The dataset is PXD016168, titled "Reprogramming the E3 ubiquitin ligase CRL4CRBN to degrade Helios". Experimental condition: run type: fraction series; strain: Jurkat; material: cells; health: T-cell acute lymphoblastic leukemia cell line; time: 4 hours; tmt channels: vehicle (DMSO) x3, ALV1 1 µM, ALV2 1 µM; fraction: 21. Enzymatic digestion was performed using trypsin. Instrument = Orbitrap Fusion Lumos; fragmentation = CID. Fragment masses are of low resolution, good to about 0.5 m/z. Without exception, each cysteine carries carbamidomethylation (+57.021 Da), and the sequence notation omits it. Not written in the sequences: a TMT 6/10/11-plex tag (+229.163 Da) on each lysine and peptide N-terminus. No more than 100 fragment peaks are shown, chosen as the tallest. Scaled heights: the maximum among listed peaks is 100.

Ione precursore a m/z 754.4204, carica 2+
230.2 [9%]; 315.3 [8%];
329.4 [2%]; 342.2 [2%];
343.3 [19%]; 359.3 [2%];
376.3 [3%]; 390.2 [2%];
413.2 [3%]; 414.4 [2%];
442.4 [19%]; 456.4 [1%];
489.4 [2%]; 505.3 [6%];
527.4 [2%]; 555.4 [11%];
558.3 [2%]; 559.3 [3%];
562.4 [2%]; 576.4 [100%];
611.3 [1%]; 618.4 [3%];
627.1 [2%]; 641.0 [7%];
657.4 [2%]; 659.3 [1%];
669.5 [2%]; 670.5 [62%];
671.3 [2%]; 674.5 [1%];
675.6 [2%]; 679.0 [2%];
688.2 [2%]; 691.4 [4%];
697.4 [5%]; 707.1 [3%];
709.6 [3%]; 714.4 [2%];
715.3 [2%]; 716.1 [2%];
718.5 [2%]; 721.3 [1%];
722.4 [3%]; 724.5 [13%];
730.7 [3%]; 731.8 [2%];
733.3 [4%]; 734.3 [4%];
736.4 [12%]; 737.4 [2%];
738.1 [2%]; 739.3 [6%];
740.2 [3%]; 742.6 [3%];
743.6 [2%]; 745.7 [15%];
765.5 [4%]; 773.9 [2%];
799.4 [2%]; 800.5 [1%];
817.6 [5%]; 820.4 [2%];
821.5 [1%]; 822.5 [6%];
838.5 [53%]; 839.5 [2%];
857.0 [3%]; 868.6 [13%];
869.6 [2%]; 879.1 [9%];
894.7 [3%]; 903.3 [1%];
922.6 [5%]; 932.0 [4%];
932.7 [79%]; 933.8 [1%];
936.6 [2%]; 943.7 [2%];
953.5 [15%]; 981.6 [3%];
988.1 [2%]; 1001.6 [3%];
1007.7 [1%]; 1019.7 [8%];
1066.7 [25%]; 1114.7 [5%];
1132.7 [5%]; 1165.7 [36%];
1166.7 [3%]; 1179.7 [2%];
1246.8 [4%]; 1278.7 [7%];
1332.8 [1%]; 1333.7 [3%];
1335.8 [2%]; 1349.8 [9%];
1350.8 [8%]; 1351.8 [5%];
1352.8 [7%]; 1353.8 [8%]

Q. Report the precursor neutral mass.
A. Mass (neutral) 1506.826 Da, computed as (m/z − 1.00728) × 2.

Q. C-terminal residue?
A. Residue: arginine (R).

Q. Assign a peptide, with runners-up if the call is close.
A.
1. IVIDFDSINSR, probability 99%

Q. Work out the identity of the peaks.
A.
376.3: y3 +NSR
489.4: y4 +I
576.4: y5 +S
691.4: y6 +D
838.5: y7 +F
953.5: y8 +D
1066.7: y9 +I
1165.7: y10 +V
343.3: b1 +I
442.4: b2 +V
555.4: b3 +I
670.5: b4 +D
817.6: b5 +F
932.7: b6 +D
1019.7: b7 +S
1132.7: b8 +I
1246.8: b9 +N
1333.7: b10 +S
359.3: y3-NH3
559.3: y5-NH3
1001.6: b7-H2O
1114.7: b8-H2O
315.3: a1
745.7: prec-H2O++
671.3: b4 M+1
839.5: y7 M+1
933.8: b6 M+1
1166.7: y10 M+1

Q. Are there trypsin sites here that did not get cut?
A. Zero.

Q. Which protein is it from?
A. Deoxycytidylate deaminase (DCTD, P32321), residues 162 to 172.

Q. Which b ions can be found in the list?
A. b1, b2, b3, b4, b5, b6, b7, b8, b9 and b10.

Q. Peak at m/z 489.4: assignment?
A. The ion y4 gives the peak at m/z 489.4; it corresponds to the last 4 residues (INSR), charge 1+.